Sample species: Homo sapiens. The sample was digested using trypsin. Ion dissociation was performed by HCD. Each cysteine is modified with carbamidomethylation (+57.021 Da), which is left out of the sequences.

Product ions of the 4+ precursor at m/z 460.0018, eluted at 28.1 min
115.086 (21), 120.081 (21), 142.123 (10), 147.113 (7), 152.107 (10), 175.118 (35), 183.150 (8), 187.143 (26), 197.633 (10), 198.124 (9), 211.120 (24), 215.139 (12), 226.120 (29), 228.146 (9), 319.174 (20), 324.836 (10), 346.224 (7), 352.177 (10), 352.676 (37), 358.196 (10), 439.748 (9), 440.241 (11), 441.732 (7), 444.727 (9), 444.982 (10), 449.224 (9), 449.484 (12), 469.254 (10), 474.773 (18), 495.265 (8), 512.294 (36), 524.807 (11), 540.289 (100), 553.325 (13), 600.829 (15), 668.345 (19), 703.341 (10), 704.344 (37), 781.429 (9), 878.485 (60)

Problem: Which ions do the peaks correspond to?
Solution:
  540.289 b6
  878.485 y7
  512.294 a6
  175.118 y1
  226.120 int(PQ)
  319.174 b7++
  668.345 y5
  600.829 y10++
  553.325 y4
  440.241 y3
  469.254 b5
  228.146 int(AR)
  439.748 y7++
  781.429 y6
  198.124 int(PQ-CO)
  495.265 y8-NH3++

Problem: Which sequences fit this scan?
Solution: SARPGAPPPQPLDLQHR
Estimated confidence: very strong, 99%

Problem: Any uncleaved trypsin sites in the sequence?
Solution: No.

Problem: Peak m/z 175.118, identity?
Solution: m/z 175.118 corresponds to y1, i.e. the last residue (R), charge 1+.

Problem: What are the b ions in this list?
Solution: b5, b6 and b7.